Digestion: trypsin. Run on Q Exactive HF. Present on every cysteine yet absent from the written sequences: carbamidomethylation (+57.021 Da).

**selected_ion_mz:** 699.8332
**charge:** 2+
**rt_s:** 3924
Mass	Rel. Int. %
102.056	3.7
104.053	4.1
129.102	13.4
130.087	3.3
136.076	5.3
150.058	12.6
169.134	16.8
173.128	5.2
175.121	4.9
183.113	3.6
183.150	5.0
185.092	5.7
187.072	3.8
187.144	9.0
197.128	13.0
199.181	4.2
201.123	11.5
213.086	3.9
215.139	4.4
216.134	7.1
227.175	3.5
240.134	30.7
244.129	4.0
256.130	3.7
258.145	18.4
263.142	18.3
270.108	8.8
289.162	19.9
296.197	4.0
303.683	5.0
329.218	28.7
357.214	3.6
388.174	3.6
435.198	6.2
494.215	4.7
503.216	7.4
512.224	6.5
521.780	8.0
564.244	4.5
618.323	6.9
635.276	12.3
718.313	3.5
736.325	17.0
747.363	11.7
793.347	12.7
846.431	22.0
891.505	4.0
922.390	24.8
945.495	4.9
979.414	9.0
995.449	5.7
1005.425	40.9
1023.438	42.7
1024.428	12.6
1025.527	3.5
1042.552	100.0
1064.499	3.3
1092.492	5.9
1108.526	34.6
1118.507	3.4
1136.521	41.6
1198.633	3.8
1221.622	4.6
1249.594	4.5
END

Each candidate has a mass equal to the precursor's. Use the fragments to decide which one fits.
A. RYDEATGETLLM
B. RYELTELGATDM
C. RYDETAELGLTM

A, which is RYDEATGETLLM. The b and y ions that match come to 11 for A, 3 for B and 5 for C.

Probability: 99%
Fragment assignments: 102.056 [imm. E], 104.053 [imm. M], 136.076 [imm. Y], 150.058 [y1+], 263.142 [y2+], 388.174 [b7-H2O++], 435.198 [b3+], 503.216 [b9-H2O++], 512.224 [b9++], 564.244 [b4+], 635.276 [b5+], 718.313 [b6-H2O+], 736.325 [b6+], 793.347 [b7+], 922.390 [b8+], 995.449 [a9+], 1005.425 [b9-H2O+], 1023.438 [b9+], 1108.526 [a10+], 1118.507 [b10-H2O+], 1136.521 [b10+]